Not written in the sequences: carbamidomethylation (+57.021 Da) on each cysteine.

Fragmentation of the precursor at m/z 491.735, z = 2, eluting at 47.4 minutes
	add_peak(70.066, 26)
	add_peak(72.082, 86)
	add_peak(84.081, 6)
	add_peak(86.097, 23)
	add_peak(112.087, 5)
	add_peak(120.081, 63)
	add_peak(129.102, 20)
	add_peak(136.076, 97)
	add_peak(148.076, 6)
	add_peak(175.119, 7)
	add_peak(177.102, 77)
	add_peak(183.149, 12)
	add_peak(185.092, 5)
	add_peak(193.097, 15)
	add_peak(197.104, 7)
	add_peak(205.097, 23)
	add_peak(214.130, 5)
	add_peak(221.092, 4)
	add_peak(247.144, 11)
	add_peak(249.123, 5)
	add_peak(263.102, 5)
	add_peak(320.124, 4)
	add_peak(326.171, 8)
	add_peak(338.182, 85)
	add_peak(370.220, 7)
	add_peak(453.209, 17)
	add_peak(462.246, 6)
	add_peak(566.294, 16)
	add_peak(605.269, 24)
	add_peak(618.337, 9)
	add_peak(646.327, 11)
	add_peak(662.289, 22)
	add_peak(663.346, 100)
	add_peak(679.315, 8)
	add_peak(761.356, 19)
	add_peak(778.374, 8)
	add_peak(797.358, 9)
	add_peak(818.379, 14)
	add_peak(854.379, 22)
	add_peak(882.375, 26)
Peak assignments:
ion	m/z
y1	175.119
y2	338.182
y3	453.209
y4	566.294
y5	663.346
y6	778.374
b2	205.097
b3	320.124
a2	177.102
int(FD)	263.102
int(DPI)	326.171
Imm-P	70.066
Imm-L/I	86.097
Imm-R-17	112.087
Imm-F	120.081
Imm-Y	136.076
Proposed peptide: GFDPIDYR, probability 99%
Molecular formula: C45H63N11O14
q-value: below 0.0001

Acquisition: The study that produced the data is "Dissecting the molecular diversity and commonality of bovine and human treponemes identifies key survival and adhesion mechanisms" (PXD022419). The sample: organism: Treponema phagedenis; material: cell pellet. Peptides were generated by digestion with trypsin. Spectra were acquired on Q Exactive.